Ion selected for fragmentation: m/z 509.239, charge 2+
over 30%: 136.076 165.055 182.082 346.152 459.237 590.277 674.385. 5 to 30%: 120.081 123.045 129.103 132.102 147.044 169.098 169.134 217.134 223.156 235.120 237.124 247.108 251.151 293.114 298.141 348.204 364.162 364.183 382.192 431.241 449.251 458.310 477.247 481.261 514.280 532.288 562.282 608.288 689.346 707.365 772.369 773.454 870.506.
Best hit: EPHLMVEY, almost certain, 99%
PTMs: none | Monoisotopic mass: 1016.4637 Da | Explained intensity: 59% | Protein match: Proteasome maturation protein (POMP, Q9Y244) | Position in protein: 129-136 | Measured neutral mass: 1016.463 Da | Residues the ladder does not order: E1-H3, V6-E7
Peaks accounted for:
ion	m/z
Imm-Y	136.076
y1	182.082
int(HL-28)	223.156
int(PH)	235.120
int(HL)	251.151
y2-18	293.114
b3-18	346.152
int(PHL)	348.204
b3	364.162
int(HLM)	382.192
a4	449.251
b4-18	459.237
b4	477.247
int(HLMV)	481.261
b5-18	590.277
b5	608.288
b6-18	689.346

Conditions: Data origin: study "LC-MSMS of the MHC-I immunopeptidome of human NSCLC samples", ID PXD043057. Taxon: Homo sapiens. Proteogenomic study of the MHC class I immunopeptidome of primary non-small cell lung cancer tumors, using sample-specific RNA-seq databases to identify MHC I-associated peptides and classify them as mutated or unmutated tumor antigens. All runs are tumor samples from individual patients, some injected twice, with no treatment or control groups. The samples were not digested with a protease. The instrument used was orbitrap.